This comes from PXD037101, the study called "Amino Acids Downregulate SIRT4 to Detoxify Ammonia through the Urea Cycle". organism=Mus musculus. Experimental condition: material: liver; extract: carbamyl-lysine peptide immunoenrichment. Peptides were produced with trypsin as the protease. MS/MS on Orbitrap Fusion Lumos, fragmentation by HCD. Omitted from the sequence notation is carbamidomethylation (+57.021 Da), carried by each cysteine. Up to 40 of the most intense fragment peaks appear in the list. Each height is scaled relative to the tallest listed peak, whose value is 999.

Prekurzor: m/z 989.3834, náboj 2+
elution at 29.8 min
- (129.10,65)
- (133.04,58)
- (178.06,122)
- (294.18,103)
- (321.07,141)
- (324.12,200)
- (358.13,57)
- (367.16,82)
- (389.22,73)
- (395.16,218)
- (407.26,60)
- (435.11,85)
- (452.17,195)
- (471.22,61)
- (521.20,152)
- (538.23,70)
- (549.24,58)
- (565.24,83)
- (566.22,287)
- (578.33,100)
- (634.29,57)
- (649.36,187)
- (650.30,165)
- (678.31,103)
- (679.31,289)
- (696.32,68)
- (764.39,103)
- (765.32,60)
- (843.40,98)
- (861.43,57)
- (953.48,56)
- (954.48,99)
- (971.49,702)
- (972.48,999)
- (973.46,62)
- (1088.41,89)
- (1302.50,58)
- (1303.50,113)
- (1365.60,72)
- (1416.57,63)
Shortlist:
  CCNQLDVCYDTCGANK, good
PTMs: only the fixed ones | Elemental formula: C76H120N24O30S4 | Intensity explained: 15% | Bond coverage: 8 of 15 | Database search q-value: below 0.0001 | Measured neutral mass: 1976.752 Da
Assignments: y_6 650.30 | b_2 321.07 | y_9 1088.41 | b_3 435.11 | y_4 389.22 | y_1-H2O 129.10 | y_7 765.32 | y_5 549.24 | y_11 1302.50 | a_1 133.04